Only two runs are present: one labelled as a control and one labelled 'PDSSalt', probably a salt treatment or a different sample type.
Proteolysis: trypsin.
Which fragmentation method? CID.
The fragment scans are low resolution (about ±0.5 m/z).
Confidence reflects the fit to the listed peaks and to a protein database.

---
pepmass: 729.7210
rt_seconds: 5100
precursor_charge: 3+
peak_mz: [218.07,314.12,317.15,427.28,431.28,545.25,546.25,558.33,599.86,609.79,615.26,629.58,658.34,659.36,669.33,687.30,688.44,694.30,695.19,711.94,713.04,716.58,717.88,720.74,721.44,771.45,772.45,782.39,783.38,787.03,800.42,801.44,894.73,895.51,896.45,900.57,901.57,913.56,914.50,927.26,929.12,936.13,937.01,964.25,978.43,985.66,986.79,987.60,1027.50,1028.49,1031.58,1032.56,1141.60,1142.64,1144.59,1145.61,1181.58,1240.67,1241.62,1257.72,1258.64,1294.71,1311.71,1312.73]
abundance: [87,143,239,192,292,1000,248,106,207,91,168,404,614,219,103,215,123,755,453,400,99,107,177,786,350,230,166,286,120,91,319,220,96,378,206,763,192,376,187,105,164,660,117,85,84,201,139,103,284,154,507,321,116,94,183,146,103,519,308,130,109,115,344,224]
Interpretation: DVGQETTATDVTQILNLAVAK, probability 0.90
Mods: none | Calculated monoisotopic mass: 2186.1430 Da | Cleavages seen: 6 of 20 | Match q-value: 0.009 | Stretches of unproven order: D1-Q4, E5-T12, Q13-L15, N16-L17, A20-K21
What each peak is:
900.57: b17++
936.13: b18++
721.44: b14-H2O++
317.15: y3
985.66: b19++
615.26: y6
894.73: y17++
787.03: b15++
609.79: b12++
218.07: y2